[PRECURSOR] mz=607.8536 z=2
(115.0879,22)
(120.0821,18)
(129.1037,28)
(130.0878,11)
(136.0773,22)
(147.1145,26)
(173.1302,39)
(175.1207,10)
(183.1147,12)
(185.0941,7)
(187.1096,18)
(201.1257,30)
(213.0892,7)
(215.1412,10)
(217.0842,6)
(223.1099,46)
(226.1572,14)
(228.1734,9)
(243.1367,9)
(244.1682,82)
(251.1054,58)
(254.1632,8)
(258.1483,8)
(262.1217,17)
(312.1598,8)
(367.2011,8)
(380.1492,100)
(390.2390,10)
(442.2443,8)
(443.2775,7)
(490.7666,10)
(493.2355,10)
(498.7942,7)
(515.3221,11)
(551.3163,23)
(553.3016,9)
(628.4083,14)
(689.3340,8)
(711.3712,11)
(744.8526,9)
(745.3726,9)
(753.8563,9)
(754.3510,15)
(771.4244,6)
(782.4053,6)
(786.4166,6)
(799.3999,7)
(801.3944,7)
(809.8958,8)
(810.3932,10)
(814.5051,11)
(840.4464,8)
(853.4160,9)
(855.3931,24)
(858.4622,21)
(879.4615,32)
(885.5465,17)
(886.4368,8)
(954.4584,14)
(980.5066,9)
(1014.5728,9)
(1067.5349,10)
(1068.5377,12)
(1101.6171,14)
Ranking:
1. ISEAK[+58.0055]LTGIPK (prob. 75%)
Observed mass: 1213.693 Da
Explained peaks:
(115.0879,22) unknown
(120.0821,18) unknown
(129.1037,28) y1-H2O
(130.0878,11) y1-NH3
(136.0773,22) unknown
(147.1145,26) y1
(173.1302,39) a2
(175.1207,10) unknown
(183.1147,12) b2-H2O
(185.0941,7) unknown
(187.1096,18) unknown
(201.1257,30) b2
(213.0892,7) unknown
(215.1412,10) unknown
(217.0842,6) unknown
(223.1099,46) unknown
(226.1572,14) y2-H2O
(228.1734,9) unknown
(243.1367,9) unknown
(244.1682,82) y2
(251.1054,58) unknown
(254.1632,8) unknown
(258.1483,8) unknown
(262.1217,17) unknown
(312.1598,8) b3-H2O
(367.2011,8) unknown
(380.1492,100) unknown
(390.2390,10) unknown
(442.2443,8) unknown
(443.2775,7) y8^2+
(490.7666,10) unknown
(493.2355,10) unknown
(498.7942,7) y9-H2O^2+
(515.3221,11) y5
(551.3163,23) y10^2+
(553.3016,9) unknown
(628.4083,14) y6
(689.3340,8) unknown
(711.3712,11) unknown
(744.8526,9) unknown
(745.3726,9) unknown
(753.8563,9) unknown
(754.3510,15) unknown
(771.4244,6) unknown
(782.4053,6) unknown
(786.4166,6) unknown
(799.3999,7) unknown
(801.3944,7) unknown
(809.8958,8) unknown
(810.3932,10) unknown
(814.5051,11) y7
(840.4464,8) b8-H2O
(853.4160,9) unknown
(855.3931,24) unknown
(858.4622,21) b8
(879.4615,32) unknown
(885.5465,17) y8
(886.4368,8) unknown
(954.4584,14) unknown
(980.5066,9) unknown
(1014.5728,9) unknown
(1067.5349,10) unknown
(1068.5377,12) unknown
(1101.6171,14) y10

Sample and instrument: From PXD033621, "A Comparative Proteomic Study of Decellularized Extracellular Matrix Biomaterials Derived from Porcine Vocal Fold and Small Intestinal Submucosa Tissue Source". Organism(s): Sus scrofa. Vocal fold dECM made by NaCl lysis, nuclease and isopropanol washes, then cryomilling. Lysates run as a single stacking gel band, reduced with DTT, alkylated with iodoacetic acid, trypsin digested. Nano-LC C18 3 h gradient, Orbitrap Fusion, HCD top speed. The sample: material: small intestinal submucosa; treatment: decellularized (commercial). The proteins were cleaved with trypsin. Instrument | Orbitrap Fusion.